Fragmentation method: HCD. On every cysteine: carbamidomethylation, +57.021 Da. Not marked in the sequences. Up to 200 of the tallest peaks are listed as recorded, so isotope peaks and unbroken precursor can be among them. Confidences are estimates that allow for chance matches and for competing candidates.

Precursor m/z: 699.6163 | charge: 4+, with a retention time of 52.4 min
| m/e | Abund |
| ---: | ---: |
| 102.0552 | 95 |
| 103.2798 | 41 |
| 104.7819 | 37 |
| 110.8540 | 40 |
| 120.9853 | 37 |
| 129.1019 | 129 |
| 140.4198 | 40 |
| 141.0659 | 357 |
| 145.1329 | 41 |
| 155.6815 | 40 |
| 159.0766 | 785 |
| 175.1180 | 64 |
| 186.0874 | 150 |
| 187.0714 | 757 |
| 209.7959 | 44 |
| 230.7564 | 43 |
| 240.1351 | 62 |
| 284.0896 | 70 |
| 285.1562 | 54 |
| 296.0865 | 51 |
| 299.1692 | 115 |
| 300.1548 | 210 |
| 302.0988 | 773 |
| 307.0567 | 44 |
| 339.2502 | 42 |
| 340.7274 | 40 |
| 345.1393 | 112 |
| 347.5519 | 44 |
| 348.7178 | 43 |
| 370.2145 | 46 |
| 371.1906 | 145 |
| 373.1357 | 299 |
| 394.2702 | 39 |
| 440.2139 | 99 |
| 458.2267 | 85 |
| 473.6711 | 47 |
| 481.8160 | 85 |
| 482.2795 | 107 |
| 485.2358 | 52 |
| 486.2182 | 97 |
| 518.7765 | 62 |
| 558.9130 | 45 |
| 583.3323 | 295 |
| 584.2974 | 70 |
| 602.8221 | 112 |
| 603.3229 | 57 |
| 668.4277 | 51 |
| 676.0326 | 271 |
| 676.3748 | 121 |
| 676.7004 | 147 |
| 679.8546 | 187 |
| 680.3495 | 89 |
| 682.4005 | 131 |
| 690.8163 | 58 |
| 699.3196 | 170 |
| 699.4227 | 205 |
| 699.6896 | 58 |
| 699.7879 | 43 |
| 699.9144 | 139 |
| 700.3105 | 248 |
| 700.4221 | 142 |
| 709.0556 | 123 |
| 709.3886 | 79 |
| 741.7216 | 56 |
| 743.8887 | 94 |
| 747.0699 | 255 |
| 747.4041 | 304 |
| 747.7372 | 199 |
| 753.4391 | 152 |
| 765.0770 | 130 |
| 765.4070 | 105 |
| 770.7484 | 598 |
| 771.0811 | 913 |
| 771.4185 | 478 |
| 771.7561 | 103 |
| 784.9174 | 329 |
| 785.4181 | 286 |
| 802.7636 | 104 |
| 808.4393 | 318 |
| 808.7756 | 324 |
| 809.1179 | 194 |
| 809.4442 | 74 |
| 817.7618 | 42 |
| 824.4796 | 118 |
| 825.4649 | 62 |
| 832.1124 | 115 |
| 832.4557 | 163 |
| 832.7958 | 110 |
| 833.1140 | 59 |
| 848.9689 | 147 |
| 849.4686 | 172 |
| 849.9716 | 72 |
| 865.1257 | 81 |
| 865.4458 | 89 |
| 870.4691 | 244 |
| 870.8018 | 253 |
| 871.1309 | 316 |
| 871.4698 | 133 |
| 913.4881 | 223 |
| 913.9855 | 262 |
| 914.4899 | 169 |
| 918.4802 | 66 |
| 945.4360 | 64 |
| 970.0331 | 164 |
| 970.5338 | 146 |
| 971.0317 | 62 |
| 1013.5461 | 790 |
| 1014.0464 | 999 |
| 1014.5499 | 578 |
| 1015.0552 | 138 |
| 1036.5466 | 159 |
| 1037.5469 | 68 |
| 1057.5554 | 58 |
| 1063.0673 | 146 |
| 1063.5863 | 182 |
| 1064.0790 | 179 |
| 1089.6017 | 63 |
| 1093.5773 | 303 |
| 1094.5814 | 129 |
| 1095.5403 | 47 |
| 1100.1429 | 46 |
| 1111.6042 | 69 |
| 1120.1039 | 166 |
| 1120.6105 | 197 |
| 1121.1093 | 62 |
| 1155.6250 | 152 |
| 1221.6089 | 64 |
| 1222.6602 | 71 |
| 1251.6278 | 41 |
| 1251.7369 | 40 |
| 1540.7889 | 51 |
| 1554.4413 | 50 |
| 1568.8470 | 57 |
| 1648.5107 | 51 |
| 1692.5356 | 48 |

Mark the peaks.
175.1180 y(1) +R
482.2795 y(4) +GHI
583.3323 y(5) +T
682.4005 y(6) +V
753.4391 y(7) +A
824.4796 y(8) +A
1036.5466 y(10) +PD
518.7765 y(10)²⁺
1093.5773 y(11) +G
679.8546 y(13)²⁺ +HQ
1568.8470 y(15) +PI
784.9174 y(15)²⁺
848.9689 y(16)²⁺ +K
913.4881 y(17)²⁺ +E
970.0331 y(18)²⁺ +I
1013.5461 y(19)²⁺ +S
676.0326 y(19)³⁺
1063.0673 y(20)²⁺ +V
709.0556 y(20)³⁺
1120.1039 y(21)²⁺ +N
747.0699 y(21)³⁺
1155.6250 y(22)²⁺ +A
770.7484 y(22)³⁺
808.4393 y(23)³⁺ +L
832.1124 y(24)³⁺ +A
870.4691 y(25)³⁺ +D
187.0714 b(2) +GE
302.0988 b(3) +D
373.1357 b(4) +A
486.2182 b(5) +L
1111.6042 y(21)-NH3²⁺
284.0896 b(3)-H2O
159.0766 a(2)
345.1393 a(4)
458.2267 a(5)
186.0874 AN internal
285.1562 ANV internal
299.1692 LAN internal
300.1548 DAL internal
371.1906 DALA internal
102.0552 imm. E
709.3886 y(20)³⁺ 13C
747.4041 y(21)³⁺ 13C
747.7372 y(21)³⁺ 13C2
771.0811 y(22)³⁺ 13C
771.4185 y(22)³⁺ 13C2
771.7561 y(22)³⁺ 13C3
785.4181 y(15)²⁺ 13C
808.7756 y(23)³⁺ 13C
849.4686 y(16)²⁺ 13C
849.9716 y(16)²⁺ 13C2
870.8018 y(25)³⁺ 13C
871.1309 y(25)³⁺ 13C2
871.4698 y(25)³⁺ 13C3
913.9855 y(17)²⁺ 13C
914.4899 y(17)²⁺ 13C2
970.5338 y(18)²⁺ 13C
971.0317 y(18)²⁺ 13C2
1014.0464 y(19)²⁺ 13C
1014.5499 y(19)²⁺ 13C2
1015.0552 y(19)²⁺ 13C3
1037.5469 y(10) 13C
1094.5814 y(11) 13C
1120.6105 y(21)²⁺ 13C
1121.1093 y(21)²⁺ 13C2

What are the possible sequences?
* GEDALANVSIEKPIHQGPDAAVTGHIR: very high

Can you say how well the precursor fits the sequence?
The calculated value is m/z 699.6163, and the resulting error is 0.0 ppm.

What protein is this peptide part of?
Coatomer subunit beta (COPB1, P53618), residues 902 to 928.